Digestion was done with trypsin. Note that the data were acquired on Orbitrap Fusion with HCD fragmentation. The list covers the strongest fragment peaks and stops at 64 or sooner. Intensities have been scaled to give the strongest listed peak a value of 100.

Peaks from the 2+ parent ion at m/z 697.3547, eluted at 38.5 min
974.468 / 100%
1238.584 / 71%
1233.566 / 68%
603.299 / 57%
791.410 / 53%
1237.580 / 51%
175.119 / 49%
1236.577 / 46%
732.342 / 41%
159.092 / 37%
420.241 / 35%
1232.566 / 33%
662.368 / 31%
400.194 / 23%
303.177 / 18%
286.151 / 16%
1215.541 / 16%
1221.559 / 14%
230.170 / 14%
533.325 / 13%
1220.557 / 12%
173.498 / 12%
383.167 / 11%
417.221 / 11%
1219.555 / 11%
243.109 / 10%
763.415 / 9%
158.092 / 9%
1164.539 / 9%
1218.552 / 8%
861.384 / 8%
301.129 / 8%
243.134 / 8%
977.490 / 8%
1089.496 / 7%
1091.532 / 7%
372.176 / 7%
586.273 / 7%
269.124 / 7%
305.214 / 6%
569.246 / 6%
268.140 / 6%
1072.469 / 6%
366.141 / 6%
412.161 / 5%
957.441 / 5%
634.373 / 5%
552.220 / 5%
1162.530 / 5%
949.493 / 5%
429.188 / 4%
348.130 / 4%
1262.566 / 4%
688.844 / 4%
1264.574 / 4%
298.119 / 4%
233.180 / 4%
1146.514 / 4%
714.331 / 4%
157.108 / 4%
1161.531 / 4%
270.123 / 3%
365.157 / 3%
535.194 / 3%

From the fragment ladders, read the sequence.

Precursor m/z = 697.3547, charge = 2+, neutral mass = 1392.695 Da.

We read the y series from the C-terminus, starting from water plus a proton (19.018):
y1 175.119: +156.101 = R
y2 303.177: +128.058 = Q
y3 417.221: +114.044 = N
y4 603.299: +186.078 = W
y5 732.342: +129.043 = E
y6 861.384: +129.042 = E
y7 974.468: +113.084 = L/I
Delta mass, final y ion to intact peptide (MH+): 419.23 = D with the terminal +304.21

For the b series, read from the N-terminus and start from a proton (1.007):
b1 420.241: +419.234 = D with the terminal +304.21
b2 533.325: +113.084 = L/I
b3 662.368: +129.043 = E
b4 791.410: +129.042 = E
b5 977.490: +186.080 = W
b6 1091.532: +114.042 = N
From the last b ion to the whole peptide (MH+ - H2O): 284.16 = possibly Q + R (order not shown)

So the match is (tmtpro)-DLEEWNQR, and its mass works out to 1392.696 Da. The steps do not tell L from I, so the letters chosen there are not shown by the ladders.

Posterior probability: 99%
Fragment ions: 974.47: y7, 603.30: y4, 791.41: b4, 175.12: y1, 732.34: y5, 159.09: W immonium, 420.24: b1, 662.37: b3, 400.19: y3-NH3, 303.18: y2, 286.15: y2-NH3, 533.33: b2, 417.22: y3, 243.11: int NQ, 763.42: a4, 158.09: y1-NH3, 861.38: y6, 301.13: int WN, 243.13: int LE, 977.49: b5, 1091.53: b6, 372.18: int LEE, 586.27: y4-NH3, 305.21: whole tag, 957.44: y7-NH3, 634.37: a3, 949.49: a5, 429.19: int WNQ, 688.84: precursor-NH3 2+, 714.33: y5-H2O, 157.11: y1-H2O